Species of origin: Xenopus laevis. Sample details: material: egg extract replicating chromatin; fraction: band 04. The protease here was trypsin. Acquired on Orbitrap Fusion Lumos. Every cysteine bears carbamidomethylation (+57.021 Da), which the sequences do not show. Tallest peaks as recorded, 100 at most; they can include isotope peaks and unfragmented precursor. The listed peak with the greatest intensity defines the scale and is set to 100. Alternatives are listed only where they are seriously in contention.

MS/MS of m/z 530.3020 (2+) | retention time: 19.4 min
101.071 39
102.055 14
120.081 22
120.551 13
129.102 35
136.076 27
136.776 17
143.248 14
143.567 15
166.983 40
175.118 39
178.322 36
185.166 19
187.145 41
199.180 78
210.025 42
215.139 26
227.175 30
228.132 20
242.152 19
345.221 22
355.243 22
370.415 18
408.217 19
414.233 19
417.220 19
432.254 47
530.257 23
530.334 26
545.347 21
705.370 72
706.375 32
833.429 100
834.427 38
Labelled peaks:
175.118  y1 +R
345.221  y3 +AV
432.254  y4 +S
545.347  y5 +L
705.370  y6 +C
833.429  y7 +Q
417.220  y7++
227.175  b2 +IL
408.217  y7-H2O++
199.180  a2
101.071  imm(Q)
706.375  y6 iso1
834.427  y7 iso1
Sequences that fit:
1) ILQCLSAVR (0.99)
Mods: only the fixed ones | Formula: C45H82N14O13S | Calculated monoisotopic mass: 1058.5907 Da | Precursor mass error: -1.1 ppm | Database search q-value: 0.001 | Species: Xenopus laevis | Precursor neutral mass: 1058.589 Da | Residues the ladder does not order: A7-V8